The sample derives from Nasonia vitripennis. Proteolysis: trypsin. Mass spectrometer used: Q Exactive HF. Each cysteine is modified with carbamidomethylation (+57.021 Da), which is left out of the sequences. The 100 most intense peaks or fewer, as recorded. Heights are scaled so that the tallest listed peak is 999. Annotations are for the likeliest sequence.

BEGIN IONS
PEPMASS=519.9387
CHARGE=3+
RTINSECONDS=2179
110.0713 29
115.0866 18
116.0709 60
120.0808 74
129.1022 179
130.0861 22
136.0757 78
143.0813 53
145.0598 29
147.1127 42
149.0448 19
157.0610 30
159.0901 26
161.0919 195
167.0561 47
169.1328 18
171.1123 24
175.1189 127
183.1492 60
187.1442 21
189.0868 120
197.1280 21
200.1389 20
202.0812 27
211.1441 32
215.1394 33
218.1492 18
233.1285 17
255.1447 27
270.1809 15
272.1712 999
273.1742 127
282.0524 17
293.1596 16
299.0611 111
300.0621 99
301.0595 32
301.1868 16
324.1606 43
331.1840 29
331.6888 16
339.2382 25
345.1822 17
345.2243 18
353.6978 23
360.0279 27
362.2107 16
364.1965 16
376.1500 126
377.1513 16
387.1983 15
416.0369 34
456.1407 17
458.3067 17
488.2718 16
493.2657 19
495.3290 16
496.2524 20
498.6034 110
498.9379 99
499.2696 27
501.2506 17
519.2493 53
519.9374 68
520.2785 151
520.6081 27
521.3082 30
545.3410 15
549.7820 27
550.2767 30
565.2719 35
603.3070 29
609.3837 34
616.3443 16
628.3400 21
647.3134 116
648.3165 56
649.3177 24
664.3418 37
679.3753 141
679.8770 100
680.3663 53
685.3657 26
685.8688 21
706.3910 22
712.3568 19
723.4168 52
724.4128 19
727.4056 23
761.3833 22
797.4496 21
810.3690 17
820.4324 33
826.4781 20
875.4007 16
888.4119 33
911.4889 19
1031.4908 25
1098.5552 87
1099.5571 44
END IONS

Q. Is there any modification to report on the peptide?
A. None to report.

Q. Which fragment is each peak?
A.
y1 +R	175.1189
y2 +P	272.1712
y3 +D	387.1983
y5 +PY	647.3134
y5^2	324.1606
y7 +NN	875.4007
y9 +GV	1031.4908
y12^2 +PLK	685.3657
b2 +TS	189.0868
b8	797.4496
b9 +N	911.4889
y2-NH3	255.1447
a2	161.0919
p^3	519.9374
int PL-CO	183.1492
int PL	211.1441
int PLK	339.2382
int PYD	376.1500
int PLKGV	495.3290
Y immonium	136.0757
y2 isotope	273.1742
int PYD isotope	377.1513
y5 isotope	648.3165
y5 2nd isotope	649.3177
y12^2 isotope	685.8688

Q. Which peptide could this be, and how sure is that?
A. TSPLKGVNNPYDPR
Certainty: very high